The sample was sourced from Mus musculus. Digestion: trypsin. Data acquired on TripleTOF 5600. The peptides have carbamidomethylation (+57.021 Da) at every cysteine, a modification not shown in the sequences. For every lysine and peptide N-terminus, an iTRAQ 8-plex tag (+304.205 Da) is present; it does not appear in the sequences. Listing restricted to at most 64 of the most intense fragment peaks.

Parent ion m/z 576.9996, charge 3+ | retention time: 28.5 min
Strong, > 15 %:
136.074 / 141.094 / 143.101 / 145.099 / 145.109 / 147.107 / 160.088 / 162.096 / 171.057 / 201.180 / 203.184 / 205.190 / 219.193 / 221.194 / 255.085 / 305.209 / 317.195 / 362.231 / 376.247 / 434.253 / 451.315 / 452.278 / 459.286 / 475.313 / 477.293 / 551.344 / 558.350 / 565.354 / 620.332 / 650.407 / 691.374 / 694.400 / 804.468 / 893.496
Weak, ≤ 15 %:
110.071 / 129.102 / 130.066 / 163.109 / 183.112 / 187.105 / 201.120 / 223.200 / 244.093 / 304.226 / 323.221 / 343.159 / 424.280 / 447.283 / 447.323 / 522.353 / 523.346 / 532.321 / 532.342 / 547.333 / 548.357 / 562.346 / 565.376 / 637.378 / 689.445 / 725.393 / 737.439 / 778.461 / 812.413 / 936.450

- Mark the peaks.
  451.315 y1+; 804.468 b5+; 305.209 intact tag; 376.247 b1+; 459.286 b2-H2O+; 477.293 b2+; 558.350 b3-H2O+; 565.354 y2+; 812.413 y4+; 689.445 b4+; 725.393 y3+; 548.357 a3+

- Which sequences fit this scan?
  1. ATVLDLSCNK (confidence 0.90)

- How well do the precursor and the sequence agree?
  Referenced to the computed m/z of 576.9973, the error is +4.0 ppm.

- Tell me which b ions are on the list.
  b1, b2, b4 and b5.

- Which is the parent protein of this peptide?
  Leucine-rich repeat-containing protein 59 (Lrrc59, Q922Q8), residues 41 to 50.